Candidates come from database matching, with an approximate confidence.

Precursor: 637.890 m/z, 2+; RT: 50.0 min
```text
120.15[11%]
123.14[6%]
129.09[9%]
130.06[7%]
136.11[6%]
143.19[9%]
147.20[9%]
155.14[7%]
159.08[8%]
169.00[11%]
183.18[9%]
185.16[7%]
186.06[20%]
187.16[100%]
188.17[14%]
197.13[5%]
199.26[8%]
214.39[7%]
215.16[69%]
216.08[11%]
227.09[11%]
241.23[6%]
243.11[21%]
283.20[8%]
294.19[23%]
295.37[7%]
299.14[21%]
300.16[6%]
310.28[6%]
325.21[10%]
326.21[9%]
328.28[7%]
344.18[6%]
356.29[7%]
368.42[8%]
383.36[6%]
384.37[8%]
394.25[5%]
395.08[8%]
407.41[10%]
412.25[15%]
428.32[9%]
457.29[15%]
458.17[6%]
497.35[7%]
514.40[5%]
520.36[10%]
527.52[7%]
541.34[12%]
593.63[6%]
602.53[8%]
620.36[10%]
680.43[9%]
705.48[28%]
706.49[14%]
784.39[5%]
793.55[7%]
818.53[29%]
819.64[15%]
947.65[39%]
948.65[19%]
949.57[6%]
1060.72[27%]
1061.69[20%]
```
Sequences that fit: {"TLIEIGQIIFK": "99%"}
Molecular formula: C61H103N13O16; Monoisotopic mass: 1273.7646 Da; Matched intensity: 55%; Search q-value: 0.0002; Protein: Glutamate--cysteine ligase (gshA, P57485); Position in protein: 402-412; Precursor neutral mass: 1273.765 Da; Order taken from the database: T1-L2, G6-Q7
Fragment ions:
mz,ion
187.16,a2
215.16,b2
947.65,y8
818.53,y7
705.48,y6
1060.72,y9
294.19,y2
1061.69,y9 M+1
948.65,y8 M+1
819.64,y7 M+1
457.29,b4
706.49,y6 M+1
120.15,immonium F
407.41,y3
520.36,y4
147.20,y1
129.09,y1-H2O
328.28,b3
310.28,b3-H2O
458.17,b4 M+1
197.13,b2-H2O

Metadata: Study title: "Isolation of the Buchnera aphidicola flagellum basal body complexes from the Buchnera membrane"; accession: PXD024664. The sample comes from Buchnera aphidicola str. APS (Acyrthosiphon pisum). The proteins were cleaved with trypsin. MS/MS acquired on Orbitrap Fusion. Low-resolution MS/MS; allow 0.5 m/z on fragment masses.